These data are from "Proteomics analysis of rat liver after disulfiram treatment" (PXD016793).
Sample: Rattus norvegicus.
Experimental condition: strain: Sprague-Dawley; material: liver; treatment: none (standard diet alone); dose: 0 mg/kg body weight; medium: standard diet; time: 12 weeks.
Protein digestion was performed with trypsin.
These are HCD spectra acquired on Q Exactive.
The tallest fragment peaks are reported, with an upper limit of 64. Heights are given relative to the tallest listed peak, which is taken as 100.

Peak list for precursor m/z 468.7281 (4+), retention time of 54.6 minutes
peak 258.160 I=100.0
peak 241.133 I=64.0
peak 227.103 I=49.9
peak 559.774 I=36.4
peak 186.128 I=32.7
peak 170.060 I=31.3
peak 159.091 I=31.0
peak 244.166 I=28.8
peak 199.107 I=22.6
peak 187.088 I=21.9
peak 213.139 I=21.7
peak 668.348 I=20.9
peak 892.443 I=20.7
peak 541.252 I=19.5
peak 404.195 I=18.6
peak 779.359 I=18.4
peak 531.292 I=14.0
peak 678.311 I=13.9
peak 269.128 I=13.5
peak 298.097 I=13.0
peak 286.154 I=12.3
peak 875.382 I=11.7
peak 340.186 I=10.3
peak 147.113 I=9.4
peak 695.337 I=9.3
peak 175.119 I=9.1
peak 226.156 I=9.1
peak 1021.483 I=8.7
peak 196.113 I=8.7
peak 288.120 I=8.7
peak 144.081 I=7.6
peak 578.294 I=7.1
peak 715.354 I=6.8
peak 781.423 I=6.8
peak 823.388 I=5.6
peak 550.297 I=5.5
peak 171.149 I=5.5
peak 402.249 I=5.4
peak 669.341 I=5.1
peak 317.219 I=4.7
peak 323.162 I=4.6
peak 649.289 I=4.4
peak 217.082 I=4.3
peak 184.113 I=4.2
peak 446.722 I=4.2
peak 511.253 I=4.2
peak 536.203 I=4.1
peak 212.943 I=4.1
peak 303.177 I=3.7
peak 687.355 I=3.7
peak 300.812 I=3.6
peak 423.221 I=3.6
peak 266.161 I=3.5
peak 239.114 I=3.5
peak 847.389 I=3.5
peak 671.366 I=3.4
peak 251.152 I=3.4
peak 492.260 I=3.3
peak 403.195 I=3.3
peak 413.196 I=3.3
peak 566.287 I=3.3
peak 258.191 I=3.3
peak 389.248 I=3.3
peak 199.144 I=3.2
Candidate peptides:
1. KHM[+15.9949]PYTDAMIHEVQR [85%]
Error: +0.8 ppm
Intensity explained: 12%
Cleavages seen: 9 of 14
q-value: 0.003
Measured neutral mass: 1870.883 Da
Order not shown by the fragments: K1-H2, P4-D7, A8-M9
Interpreted peaks:
  175.119 y1
  266.161 b2
  286.154 y2-NH3
  303.177 y2
  402.249 y3
  413.196 b3
  492.260 y8++
  531.292 y4
  541.252 y9-NH3++
  668.348 y5
  781.423 y6